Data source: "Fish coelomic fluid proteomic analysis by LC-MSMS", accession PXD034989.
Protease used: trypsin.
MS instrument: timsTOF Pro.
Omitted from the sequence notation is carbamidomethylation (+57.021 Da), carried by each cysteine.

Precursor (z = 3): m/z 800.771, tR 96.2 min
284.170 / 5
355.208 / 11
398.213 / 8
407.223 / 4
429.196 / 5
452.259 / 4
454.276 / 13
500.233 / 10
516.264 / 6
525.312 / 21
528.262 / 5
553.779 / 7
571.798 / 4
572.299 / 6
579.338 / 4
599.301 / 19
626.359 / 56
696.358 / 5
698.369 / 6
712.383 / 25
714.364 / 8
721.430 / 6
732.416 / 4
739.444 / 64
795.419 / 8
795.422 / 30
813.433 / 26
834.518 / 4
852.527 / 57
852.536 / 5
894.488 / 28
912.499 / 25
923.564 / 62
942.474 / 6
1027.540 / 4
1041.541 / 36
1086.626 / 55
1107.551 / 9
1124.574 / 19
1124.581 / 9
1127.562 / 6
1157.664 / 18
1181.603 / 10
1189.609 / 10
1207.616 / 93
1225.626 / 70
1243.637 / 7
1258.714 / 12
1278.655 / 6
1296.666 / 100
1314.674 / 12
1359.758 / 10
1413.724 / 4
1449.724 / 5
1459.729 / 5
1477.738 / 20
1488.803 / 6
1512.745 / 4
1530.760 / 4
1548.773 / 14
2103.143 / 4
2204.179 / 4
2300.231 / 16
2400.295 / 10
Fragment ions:
284.170 y2
355.208 y3
454.276 y4
525.312 y5
626.359 y6
739.444 y7
852.527 y8
923.564 y9
1086.626 y10
1157.664 y11
579.338 y11²⁺
1258.714 y12
1359.758 y13
1488.803 y14
2103.143 y20
2204.179 y21
528.262 b5
599.301 b6
712.383 b7
813.433 b8
912.499 b9
1041.541 b10
1243.637 b12
1314.674 b13
1477.738 b14
1548.773 b15
721.430 y7-H2O
834.518 y8-H2O
795.422 b8-H2O
894.488 b9-H2O
1124.581 b11-H2O
1225.626 b12-H2O
1296.666 b13-H2O
1459.729 b14-H2O
1530.760 b15-H2O
2400.295 precursor
Likeliest peptide: PVTTEAITVETTAYALLTAVAHK
Certainty: 50%
Other contenders: VPTTEAITVETTAYALLTAVAHK [20%]; other [30%]
Neutral mass: 2399.291 Da